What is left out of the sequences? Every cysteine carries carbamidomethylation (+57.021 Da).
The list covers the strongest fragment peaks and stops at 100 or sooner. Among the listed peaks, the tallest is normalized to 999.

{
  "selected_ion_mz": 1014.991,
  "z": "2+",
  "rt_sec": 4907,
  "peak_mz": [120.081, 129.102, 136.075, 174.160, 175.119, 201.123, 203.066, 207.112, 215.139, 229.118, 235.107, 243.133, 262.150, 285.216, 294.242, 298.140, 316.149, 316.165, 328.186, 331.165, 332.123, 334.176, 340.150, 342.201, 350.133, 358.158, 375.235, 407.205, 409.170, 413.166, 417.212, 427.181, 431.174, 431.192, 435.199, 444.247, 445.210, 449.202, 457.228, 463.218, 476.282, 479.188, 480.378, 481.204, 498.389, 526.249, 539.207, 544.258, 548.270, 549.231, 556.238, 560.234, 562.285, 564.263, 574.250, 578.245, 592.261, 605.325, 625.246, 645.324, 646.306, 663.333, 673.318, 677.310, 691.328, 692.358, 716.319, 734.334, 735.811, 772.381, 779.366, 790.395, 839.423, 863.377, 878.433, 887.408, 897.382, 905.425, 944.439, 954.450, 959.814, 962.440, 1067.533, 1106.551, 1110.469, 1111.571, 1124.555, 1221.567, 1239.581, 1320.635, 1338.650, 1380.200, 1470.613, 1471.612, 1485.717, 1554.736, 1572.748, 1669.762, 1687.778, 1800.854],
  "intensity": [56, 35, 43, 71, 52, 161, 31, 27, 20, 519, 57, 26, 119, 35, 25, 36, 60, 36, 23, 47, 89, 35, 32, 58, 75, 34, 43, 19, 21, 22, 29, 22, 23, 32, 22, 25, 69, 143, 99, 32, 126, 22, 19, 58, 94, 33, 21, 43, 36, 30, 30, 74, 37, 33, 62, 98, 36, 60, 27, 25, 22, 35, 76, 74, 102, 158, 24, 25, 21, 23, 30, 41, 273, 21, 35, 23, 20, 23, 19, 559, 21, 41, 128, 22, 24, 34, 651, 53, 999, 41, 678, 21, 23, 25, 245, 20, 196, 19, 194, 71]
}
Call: VEIDSFVDGIDFSETLSR
Confidence: 99%
Competing matches: none
Modifications: none
Molecular formula: C89H137N21O33
Source protein: Endoplasmic reticulum chaperone BIP (KAR2, A0A1D8PG96)
Protein positions: 326-343
Species: Candida albicans
Neutral mass: 2027.967 Da
Residues the ladder does not order: V1-E2
Interpreted peaks: 120.081 is imm F | 175.119 is y1 | 201.123 is a2 | 203.066 is int(DS) | 207.112 is int(SF-CO) | 215.139 is int(TL) | 229.118 is b2 | 235.107 is int(SF) | 243.133 is int(EI) | 262.150 is y2 | 298.140 is int(IDS-H2O) | 316.149 is int(IDS) | 316.165 is int(SFV-H2O) | 332.123 is int(DSF-H2O) | 334.176 is int(SFV) | 340.150 is int(EID-H2O) | 342.201 is b3 | 350.133 is int(DSF) | 358.158 is int(EID) | 375.235 is y3 | 449.202 is int(DSFV) | 457.228 is b4 | 463.218 is int(IDSF) | 476.282 is y4 | 526.249 is b5-H2O | 544.258 is b5 | 605.325 is y5 | 663.333 is a6 | 673.318 is b6-H2O | 691.328 is b6 | 692.358 is y6 | 772.381 is b7-H2O | 790.395 is b7 | 839.423 is y7 | 887.408 is b8-H2O | 905.425 is b8 | 944.439 is b9-H2O | 954.450 is y8 | 962.440 is b9 | 1067.533 is y9 | 1106.551 is y10-H2O | 1124.555 is y10 | 1221.567 is y11-H2O | 1239.581 is y11 | 1320.635 is y12-H2O | 1338.650 is y12 | 1485.717 is y13 | 1554.736 is y14-H2O | 1572.748 is y14 | 1669.762 is y15-H2O | 1687.778 is y15 | 1800.854 is y16

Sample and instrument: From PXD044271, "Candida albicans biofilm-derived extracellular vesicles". Sample from Candida albicans. Proteins were subjected to digestion with trypsin. Instrument = Q Exactive HF.